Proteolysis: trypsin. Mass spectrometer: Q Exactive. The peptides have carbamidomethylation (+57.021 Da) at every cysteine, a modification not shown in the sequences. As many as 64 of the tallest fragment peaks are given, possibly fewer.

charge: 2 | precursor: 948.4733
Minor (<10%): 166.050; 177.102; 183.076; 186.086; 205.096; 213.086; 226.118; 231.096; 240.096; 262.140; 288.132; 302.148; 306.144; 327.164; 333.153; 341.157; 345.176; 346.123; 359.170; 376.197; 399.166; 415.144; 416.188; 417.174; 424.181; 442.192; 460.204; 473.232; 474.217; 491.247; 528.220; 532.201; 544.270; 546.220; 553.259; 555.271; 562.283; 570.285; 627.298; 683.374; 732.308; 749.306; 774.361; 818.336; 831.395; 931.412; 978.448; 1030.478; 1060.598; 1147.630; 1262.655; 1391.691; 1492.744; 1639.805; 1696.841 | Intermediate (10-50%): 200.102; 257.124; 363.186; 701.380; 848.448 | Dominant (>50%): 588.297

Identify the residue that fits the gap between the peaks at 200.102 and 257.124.
The step is 57.022; glycine (G) has residue mass 57.021 and matches it.

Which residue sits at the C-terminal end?
K (lysine).

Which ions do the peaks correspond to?
y5+ at 588.297; y7+ at 848.448; y6+ at 701.380; b2+ at 200.102; b3+ at 257.124; y3+ at 363.186; int PQTD at 442.192; y5-H2O+ at 570.285; b2-NH3+ at 183.076; y10+ at 1147.630; y13+ at 1492.744; y11+ at 1262.655; int PQ at 226.118; y12+ at 1391.691; y9+ at 1060.598; int PQT at 327.164; y15+ at 1696.841; int TED at 346.123; int GFT-H2O at 288.132; y4+ at 491.247; int GFT at 306.144; y2+ at 262.140; int QGF at 333.153; int GF at 205.096; int TE at 231.096; y4-NH3+ at 474.217; b7+ at 749.306; b3-NH3+ at 240.096; int GF-CO at 177.102; int TE-H2O at 213.086; b9-H2O+ at 931.412; int QG at 186.086; y4-H2O+ at 473.232; b10-H2O+ at 1030.478; y14+ at 1639.805; y3-H2O+ at 345.176; y6-H2O+ at 683.374

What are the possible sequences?
AQGFTEDSIVFLPQTDK
Probability correct: 0.99

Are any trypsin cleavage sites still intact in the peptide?
None were missed.

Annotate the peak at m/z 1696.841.
m/z 1696.841 is identified as y15+, representing the last 15 residues (GFTEDSIVFLPQTDK), charge 1+.

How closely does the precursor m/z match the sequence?
Using the theoretical m/z of 948.4729, one obtains an error of +0.4 ppm.

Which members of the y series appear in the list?
y2, y3, y4, y5, y6, y7, y9, y10, y11, y12, y13, y14 and y15.